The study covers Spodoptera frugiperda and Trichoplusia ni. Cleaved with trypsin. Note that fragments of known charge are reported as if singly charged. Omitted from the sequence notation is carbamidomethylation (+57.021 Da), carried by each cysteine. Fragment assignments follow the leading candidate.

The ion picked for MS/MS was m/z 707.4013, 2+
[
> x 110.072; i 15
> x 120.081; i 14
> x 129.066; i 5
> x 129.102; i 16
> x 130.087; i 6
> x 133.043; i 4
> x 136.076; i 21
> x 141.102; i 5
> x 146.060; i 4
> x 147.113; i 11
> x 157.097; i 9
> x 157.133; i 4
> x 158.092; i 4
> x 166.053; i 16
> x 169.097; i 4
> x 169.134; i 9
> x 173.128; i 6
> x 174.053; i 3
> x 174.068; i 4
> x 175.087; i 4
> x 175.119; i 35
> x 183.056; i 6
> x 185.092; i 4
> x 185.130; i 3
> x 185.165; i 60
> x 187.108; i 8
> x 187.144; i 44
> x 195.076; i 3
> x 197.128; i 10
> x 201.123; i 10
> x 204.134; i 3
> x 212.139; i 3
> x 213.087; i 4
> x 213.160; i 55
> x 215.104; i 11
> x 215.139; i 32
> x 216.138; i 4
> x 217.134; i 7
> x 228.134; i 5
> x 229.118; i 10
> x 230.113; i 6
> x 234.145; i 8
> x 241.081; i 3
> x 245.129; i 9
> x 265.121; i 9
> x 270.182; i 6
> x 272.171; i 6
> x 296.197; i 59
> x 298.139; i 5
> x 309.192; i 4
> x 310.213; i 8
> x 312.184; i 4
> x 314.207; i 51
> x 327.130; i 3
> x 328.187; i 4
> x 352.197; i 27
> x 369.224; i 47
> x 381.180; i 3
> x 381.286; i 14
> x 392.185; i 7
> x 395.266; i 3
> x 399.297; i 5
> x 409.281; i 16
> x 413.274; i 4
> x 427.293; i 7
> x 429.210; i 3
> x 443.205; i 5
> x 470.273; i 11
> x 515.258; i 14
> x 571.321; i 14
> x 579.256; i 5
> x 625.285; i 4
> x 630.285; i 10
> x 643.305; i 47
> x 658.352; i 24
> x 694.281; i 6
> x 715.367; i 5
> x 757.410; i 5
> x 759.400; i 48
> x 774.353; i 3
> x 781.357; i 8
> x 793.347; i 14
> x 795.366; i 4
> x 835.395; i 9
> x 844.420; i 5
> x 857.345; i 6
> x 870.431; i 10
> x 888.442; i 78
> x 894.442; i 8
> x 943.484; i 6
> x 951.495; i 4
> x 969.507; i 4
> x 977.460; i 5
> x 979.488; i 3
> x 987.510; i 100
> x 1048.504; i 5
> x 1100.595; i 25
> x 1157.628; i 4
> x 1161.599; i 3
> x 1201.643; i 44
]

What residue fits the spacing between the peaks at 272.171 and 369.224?
The peaks are 97.053 apart, matching proline (P) with residue mass 97.053.

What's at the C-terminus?
Arginine (R).

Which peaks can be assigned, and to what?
[(175.119, "y1 +R"), (272.171, "y2 +P"), (369.224, "y3 +P"), (470.273, "y4 +T"), (571.321, "y5 +T"), (658.352, "y6 +S"), (759.400, "y7 +T"), (888.442, "y8 +E"), (987.510, "y9 +V"), (1100.595, "y10 +I"), (1201.643, "y11 +T"), (213.160, "b2 +VL"), (314.207, "b3 +T"), (427.293, "b4 +I"), (158.092, "y1-17"), (352.197, "y3-17"), (870.431, "y8-18"), (969.507, "y9-18"), (296.197, "b3-18"), (409.281, "b4-18"), (185.165, "a2"), (399.297, "a4"), (187.144, "int LT-28"), (197.128, "int LT-18"), (201.123, "int VE-28"), (215.139, "int LT"), (229.118, "int VE")]

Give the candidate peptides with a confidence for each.
VLTIVETSTTPPR
Confidence: 0.99